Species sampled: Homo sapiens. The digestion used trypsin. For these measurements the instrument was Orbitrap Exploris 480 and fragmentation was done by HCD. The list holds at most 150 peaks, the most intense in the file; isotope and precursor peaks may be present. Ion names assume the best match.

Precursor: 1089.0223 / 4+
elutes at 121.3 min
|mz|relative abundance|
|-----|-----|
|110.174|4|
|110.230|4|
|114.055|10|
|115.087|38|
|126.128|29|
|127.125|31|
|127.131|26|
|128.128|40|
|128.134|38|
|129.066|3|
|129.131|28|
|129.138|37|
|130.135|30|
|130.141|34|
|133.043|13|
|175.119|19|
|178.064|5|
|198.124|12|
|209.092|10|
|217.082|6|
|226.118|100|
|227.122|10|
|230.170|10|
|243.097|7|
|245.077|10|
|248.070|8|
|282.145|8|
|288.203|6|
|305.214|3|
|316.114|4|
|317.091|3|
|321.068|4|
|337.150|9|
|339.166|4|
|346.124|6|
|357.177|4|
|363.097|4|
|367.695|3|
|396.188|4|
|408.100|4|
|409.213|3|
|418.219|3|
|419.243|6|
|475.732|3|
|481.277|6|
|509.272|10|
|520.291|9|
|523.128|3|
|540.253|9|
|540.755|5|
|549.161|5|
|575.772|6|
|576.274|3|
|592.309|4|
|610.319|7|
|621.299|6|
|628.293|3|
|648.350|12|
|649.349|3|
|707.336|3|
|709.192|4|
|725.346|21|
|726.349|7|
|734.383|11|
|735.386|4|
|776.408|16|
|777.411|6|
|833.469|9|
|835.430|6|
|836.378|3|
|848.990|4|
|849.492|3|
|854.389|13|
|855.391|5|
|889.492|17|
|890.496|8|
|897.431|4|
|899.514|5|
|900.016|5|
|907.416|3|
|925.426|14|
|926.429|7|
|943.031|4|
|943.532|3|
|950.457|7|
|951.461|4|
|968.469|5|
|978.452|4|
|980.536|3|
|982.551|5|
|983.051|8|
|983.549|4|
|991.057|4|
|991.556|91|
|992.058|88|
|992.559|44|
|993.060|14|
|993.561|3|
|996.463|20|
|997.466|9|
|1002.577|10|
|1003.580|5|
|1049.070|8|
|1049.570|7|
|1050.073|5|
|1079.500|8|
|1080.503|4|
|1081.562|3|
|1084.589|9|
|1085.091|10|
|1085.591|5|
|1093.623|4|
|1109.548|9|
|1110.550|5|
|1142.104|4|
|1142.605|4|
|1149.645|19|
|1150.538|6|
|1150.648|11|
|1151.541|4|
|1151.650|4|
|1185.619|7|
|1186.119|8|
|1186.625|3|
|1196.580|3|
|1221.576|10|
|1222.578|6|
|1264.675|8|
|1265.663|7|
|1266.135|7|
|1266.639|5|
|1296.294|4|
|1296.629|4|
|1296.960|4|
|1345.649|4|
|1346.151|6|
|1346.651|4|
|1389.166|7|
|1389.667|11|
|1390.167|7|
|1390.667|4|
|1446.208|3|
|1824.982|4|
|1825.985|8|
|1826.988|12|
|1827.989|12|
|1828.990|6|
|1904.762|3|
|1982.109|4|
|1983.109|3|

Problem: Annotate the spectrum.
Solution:
* 175.12 = y1
* 288.20 = y2
* 419.24 = y3
* 520.29 = y4
* 648.35 = y5
* 776.41 = y6
* 889.49 = y7
* 1002.58 = y8
* 1149.65 = y9
* 1264.68 = y10
* 848.99 = y11++
* 899.51 = y12++
* 943.03 = y13++
* 1982.11 = y14
* 991.56 = y14++
* 1049.07 = y15++
* 1084.59 = y16++
* 1142.10 = y17++
* 1185.62 = y18++
* 1345.65 = y20++
* 897.43 = y20+++
* 1389.17 = y21++
* 114.06 = b1
* 243.10 = b2
* 982.55 = y14-H2O++
* 983.05 = y14-NH3++
* 282.15 = internal PPS
* 316.11 = internal DEA
* 339.17 = internal PPSG
* 346.12 = internal TDE
* 363.10 = internal C(+57.02)SD
* 396.19 = internal PPSGG
* 408.10 = internal SC(+57.02)C(+57.02)
* 509.27 = internal PPSGGL
* 523.13 = internal C(+57.02)C(+57.02)SD
* 833.47 = internal PSTK(+304.21)D
* 980.54 = internal PSTK(+304.21)DF
* 133.04 = imm(C(cam))
* 305.21 = intact tag
* 126.13 = reporter ion
* 127.13 = reporter ion
* 127.13 = reporter ion
* 128.13 = reporter ion
* 128.13 = reporter ion
* 129.13 = reporter ion
* 129.14 = reporter ion
* 130.14 = reporter ion
* 130.14 = reporter ion
* 649.35 = y5 13C
* 777.41 = y6 13C
* 849.49 = y11++ 13C
* 890.50 = y7 13C
* 900.02 = y12++ 13C
* 943.53 = y13++ 13C
* 983.55 = y14-NH3++ 13C
* 992.06 = y14++ 13C
* 992.56 = y14++ 13C2
* 993.06 = y14++ 13C3
* 1003.58 = y8 13C
* 1049.57 = y15++ 13C
* 1050.07 = y15++ 13C2
* 1085.09 = y16++ 13C
* 1085.59 = y16++ 13C2
* 1142.61 = y17++ 13C
* 1150.65 = y9 13C
* 1151.65 = y9 13C2
* 1186.12 = y18++ 13C
* 1186.63 = y18++ 13C2
* 1346.15 = y20++ 13C
* 1346.65 = y20++ 13C2
* 1389.67 = y21++ 13C
* 1390.17 = y21++ 13C2
* 1390.67 = y21++ 13C3
* 1983.11 = y14 13C

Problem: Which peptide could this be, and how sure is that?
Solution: (+42.01)-AEPQPPSGGLTDEAALSC(+57.02)C(+57.02)SDADPSTK(+304.21)DFLLQQTMLR (prob. 0.99)

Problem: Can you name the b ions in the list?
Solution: b1 and b2.

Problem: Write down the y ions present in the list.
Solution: y1, y2, y3, y4, y5, y6, y7, y8, y9, y10, y11, y12, y13, y14, y15, y16, y17, y18, y20 and y21.

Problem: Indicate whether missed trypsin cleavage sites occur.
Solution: Uncut after K27; total 1.